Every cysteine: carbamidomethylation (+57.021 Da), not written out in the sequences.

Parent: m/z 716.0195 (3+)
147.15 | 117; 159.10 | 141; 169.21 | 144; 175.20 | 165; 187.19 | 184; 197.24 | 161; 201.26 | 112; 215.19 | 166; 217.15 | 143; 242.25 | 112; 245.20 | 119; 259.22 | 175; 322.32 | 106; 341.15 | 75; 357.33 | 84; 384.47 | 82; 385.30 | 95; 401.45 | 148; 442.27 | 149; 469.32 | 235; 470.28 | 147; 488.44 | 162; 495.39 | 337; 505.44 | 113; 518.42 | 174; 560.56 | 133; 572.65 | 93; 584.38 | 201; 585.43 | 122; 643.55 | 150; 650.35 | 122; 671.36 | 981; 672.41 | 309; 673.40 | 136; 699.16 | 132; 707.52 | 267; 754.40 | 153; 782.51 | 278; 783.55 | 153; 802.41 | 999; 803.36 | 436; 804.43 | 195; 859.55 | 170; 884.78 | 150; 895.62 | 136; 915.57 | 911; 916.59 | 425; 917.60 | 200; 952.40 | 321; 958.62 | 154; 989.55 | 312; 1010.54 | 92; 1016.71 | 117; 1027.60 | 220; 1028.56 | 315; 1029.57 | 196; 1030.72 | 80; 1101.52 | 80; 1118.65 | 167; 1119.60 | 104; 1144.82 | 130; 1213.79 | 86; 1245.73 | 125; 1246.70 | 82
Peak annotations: 175.20 (y1+); 187.19 (a2+); 197.24 (b2-H2O+); 215.19 (b2+); 322.32 (y2+); 357.33 (a4+); 385.30 (b4+); 442.27 (b9-H2O++); 469.32 (y3+); 584.38 (y4+); 671.36 (y5+); 672.41 (y5+ isotope); 754.40 (b8+); 802.41 (y6+); 803.36 (y6+ isotope); 915.57 (y7+); 916.59 (y7+ isotope); 958.62 (b10+); 1010.54 (y8-H2O+); 1028.56 (y8+); 1029.57 (y8+ isotope); 1101.52 (b11-NH3+); 1118.65 (b11+); 1119.60 (b11+ isotope); 1245.73 (y10+); 1246.70 (y10+ isotope)
Ranked matches:
1. ITVANGPTFGCILMSDFFR - very high
Explained intensity: 54%; Backbone bonds with an ion: 13 of 18; Neutral mass: 2145.037 Da

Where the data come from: Sample: Arabidopsis thaliana. Conditions of this sample: material: seedlings; time: 10 days old. The digestion used trypsin. The data come from Orbitrap Fusion. MS2 resolution: low (0.5 m/z tolerance).